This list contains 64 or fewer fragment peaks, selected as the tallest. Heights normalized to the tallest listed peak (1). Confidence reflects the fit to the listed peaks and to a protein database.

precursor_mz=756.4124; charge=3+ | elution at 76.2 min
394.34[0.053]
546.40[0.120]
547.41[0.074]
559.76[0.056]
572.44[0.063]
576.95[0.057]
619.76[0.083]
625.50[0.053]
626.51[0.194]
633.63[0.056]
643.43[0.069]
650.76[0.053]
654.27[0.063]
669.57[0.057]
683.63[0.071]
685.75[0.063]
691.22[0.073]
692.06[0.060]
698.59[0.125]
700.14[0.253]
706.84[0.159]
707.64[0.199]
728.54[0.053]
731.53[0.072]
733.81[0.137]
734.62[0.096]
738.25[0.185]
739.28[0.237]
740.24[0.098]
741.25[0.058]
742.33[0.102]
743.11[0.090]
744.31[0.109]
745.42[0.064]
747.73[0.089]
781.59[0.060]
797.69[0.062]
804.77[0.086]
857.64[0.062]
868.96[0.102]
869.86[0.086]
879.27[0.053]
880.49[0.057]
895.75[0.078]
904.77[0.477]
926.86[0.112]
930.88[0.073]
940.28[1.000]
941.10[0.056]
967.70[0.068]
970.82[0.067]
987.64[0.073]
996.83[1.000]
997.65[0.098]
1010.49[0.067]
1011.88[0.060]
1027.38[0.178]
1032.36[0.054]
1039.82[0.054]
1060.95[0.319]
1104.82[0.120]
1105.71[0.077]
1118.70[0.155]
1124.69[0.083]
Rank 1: ITLSPEGAQLLLEEIQ(deam)AALKE (0.20) / ITLSPEGAQ(deam)LLLEEIQAALKE (0.10)
Positional isomers that this scan does not fully resolve.
Neutral mass: 2266.215 Da
Fragment annotation under the best match: b14²⁺ 747.73, b15²⁺ 804.77, b16²⁺ 868.96, b9-NH3 880.49, b17²⁺ 904.77, y17²⁺ 926.86, b18²⁺ 940.28, b19²⁺ 996.83, b10 1010.49, y19²⁺ 1027.38, b20²⁺ 1060.95

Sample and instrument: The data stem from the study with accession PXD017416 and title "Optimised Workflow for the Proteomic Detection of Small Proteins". The sample material stems from Bacillus subtilis subsp. subtilis str. 168. Proteins were proteolysed with trypsin. Dissociation method: CID. Fragment m/z values are accurate only to about 0.5.